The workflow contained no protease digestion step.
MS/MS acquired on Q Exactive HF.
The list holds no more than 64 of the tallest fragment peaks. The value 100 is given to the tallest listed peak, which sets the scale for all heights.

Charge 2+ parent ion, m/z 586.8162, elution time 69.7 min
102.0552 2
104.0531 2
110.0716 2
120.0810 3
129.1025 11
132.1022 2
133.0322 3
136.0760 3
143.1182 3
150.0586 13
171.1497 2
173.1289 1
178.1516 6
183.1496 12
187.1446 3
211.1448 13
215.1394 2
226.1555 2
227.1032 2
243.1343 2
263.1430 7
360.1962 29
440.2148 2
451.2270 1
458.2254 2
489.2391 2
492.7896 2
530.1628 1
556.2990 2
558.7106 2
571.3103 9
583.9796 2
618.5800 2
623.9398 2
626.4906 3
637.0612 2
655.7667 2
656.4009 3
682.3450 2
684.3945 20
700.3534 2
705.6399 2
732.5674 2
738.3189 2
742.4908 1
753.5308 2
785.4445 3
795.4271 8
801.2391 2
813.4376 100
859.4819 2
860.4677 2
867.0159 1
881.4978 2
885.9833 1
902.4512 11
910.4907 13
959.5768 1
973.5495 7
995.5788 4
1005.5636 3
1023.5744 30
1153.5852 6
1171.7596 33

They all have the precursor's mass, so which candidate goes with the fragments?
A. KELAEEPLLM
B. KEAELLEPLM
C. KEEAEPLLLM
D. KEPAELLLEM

KEAELLEPLM, choice B. Matched b and y ions: 6 for A, 10 for B, 5 for C and 2 for D.

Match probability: 99%
Annotation: 102.0552: imm E, 104.0531: imm M, 150.0586: y1+, 183.1496: PL-CO internal, 211.1448: PL internal, 215.1394: EL-CO internal, 227.1032: EP internal, 243.1343: EL internal, 263.1430: y2+, 360.1962: y3+, 440.2148: b4-H2O+, 458.2254: b4+, 489.2391: y4+, 571.3103: b5+, 656.4009: a6+, 684.3945: b6+, 785.4445: a7+, 795.4271: b7-H2O+, 813.4376: b7+, 910.4907: b8+, 995.5788: a9+, 1005.5636: b9-H2O+, 1023.5744: b9+